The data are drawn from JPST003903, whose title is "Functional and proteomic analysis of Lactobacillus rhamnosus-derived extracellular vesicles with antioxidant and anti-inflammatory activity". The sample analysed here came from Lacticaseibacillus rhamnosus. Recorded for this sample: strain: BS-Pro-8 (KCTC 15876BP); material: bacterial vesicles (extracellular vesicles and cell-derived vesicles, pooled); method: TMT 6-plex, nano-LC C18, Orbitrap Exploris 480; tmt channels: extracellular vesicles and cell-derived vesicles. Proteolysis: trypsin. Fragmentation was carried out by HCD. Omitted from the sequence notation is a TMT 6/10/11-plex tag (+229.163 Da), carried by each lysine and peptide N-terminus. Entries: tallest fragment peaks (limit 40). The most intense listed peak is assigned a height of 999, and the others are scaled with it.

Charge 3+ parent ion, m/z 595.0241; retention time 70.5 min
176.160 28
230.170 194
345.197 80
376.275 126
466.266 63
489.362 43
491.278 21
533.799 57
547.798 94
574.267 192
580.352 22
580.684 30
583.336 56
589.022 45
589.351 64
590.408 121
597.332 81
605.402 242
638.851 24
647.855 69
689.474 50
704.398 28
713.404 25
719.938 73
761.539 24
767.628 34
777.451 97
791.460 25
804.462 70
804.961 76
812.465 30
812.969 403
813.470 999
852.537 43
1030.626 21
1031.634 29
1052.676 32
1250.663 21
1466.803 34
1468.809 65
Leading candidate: DNDKYVTIK
Estimated probability: 99%
Other contenders: none
Formula: C72[13C]12H138N15[15N]3O23
Share of listed intensity explained: 43%
Protein match: Large ribosomal subunit protein uL2 (rplB, A0A2A5L381)
Peak annotations: 376.275: y1; 489.362: y2; 590.408: y3; 689.474: y4; 852.537: y5; 605.402: y6^2; 719.938: y8^2; 345.197: b1; 574.267: b3; 466.266: b4^2; 547.798: b5^2; 597.332: b6^2; 647.855: b7^2; 704.398: b8^2; 638.851: b7-H2O^2; 589.022: precursor-H2O^3; 589.351: precursor-NH3^3; 230.170: intact tag